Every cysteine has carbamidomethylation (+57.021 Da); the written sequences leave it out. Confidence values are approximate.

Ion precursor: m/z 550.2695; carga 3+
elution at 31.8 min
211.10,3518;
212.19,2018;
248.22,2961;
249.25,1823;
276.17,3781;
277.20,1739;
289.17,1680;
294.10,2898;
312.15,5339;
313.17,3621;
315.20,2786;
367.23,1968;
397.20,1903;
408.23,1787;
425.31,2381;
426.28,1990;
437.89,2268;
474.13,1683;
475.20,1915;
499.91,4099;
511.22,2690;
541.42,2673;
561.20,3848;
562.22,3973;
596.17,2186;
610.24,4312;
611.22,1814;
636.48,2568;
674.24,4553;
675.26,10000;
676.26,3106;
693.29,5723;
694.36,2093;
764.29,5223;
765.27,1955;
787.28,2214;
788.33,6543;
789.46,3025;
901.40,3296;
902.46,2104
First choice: QGEPVVFQAGSSETGR (0.90)
Modified residues: none
Molecular formula: C69H109N21O26
Explained intensity: 23%
Bonds covered: 5 of 15
Source protein: N-acetyl-S-alkylcysteine sulfoxide monooxygenase (cmoJ, O34974)
Protein's organism: Bacillus subtilis
Order not shown by the fragments: Q1-E3, P4-V5, F7-Q8, G10-R16
Fragment annotation: b3 = 315.20; y9-18(2+) = 437.89; b5 = 511.22; b6 = 610.24; b6 isotope = 611.22; y7 = 693.29; y7 isotope = 694.36; y8 = 764.29; y8 isotope = 765.27

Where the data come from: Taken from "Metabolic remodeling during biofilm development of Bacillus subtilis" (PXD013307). The sample material stems from Bacillus subtilis subsp. subtilis NCIB 3610 = ATCC 6051 = DSM 10. Conditions of this sample: strain: NCIB 3610; material: pellicle biofilm cells; time: 32 h. enzyme=trypsin. Fragmentation = HCD. Fragments were measured at unit resolution, so match them within 0.5 m/z.